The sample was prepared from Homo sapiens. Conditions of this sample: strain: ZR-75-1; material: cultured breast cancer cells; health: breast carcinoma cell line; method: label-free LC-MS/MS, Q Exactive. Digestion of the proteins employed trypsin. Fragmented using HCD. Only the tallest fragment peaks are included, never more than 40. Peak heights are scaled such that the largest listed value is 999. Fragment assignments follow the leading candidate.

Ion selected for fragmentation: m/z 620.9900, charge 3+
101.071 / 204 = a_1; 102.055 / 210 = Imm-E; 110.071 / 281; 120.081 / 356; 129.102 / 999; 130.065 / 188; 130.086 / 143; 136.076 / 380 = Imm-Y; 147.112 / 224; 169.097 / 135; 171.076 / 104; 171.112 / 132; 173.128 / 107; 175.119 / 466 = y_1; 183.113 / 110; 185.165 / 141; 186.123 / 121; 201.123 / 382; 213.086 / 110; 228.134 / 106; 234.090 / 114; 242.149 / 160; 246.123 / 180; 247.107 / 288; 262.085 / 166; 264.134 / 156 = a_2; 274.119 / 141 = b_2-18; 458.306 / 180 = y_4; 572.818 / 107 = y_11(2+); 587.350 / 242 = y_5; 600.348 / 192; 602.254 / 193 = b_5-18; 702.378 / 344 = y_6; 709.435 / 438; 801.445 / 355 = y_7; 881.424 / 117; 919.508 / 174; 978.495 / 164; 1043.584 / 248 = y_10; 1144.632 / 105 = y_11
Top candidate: QYVDNPTGGKVDEALVR, strong, 90%
Elemental formula: C80H129N23O28
Calculated mass: 1859.9377 Da
Explained intensity: 37%
Protein's organism: Homo sapiens
Residues whose order the peaks leave open: Q1-P6, G8-K10, A14-V16